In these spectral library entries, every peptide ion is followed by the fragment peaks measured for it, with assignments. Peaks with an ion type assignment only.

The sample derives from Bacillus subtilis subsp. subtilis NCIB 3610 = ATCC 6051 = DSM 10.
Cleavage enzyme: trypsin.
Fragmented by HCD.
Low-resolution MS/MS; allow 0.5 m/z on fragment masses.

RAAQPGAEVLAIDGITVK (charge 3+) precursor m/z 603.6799
(291.25;2563) = b6++
(347.23;3085) = y3
(391.26;3374) = b8++
(427.22;6178) = b4
(428.30;1732) = b4 M+1
(440.52;3326) = b9++
(497.43;1833) = b10++
(517.22;3599) = y5
(581.22;3178) = b6
(632.28;3441) = y6
(633.25;1872) = y6 M+1
(652.20;3427) = b7
(653.26;1730) = b7 M+1
(745.39;4514) = y7
(746.31;2196) = y7 M+1
(781.28;10000) = b8
(816.38;5502) = y8
(880.32;4935) = b9
(929.51;2344) = y9
Posterior probability: 0.99